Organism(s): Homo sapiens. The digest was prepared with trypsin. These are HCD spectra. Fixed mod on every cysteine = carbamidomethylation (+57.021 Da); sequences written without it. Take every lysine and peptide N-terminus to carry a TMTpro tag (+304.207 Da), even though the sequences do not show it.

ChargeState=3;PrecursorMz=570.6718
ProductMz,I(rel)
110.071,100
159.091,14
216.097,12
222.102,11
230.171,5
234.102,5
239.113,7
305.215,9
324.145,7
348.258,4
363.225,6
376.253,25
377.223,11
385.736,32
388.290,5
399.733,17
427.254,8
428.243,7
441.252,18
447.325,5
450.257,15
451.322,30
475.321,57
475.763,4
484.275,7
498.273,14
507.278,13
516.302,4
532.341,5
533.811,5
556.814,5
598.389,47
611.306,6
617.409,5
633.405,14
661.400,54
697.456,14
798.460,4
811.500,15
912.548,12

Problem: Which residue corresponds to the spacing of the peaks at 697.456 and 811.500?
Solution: Gap of 114.044 observed, consistent with residue mass 114.043 for asparagine (N).

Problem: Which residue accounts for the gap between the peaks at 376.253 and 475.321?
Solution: The distance between the peaks is 99.068, which fits the residue mass of valine (V), 99.068.

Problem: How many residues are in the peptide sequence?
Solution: The peptide is 9 residues long.

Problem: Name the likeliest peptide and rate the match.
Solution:
- AVWHTNVFK | very high

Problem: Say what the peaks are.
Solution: 451.32 y1, 598.39 y2, 697.46 y3, 811.50 y4, 912.55 y5, 376.25 b1, 475.32 b2, 661.40 b3, 798.46 b4, 399.73 b4^2, 450.26 b5^2, 507.28 b6^2, 556.81 b7^2, 516.30 y6-H2O^2, 441.25 b5-H2O^2, 498.27 b6-H2O^2, 348.26 a1, 447.33 a2, 633.41 a3, 216.10 TN internal, 239.11 HT internal, 324.15 WH internal, 110.07 imm(H), 159.09 imm(W), 305.22 tag ion

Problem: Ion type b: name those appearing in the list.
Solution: b1, b2, b3, b4, b5, b6 and b7.

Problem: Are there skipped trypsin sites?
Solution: Zero.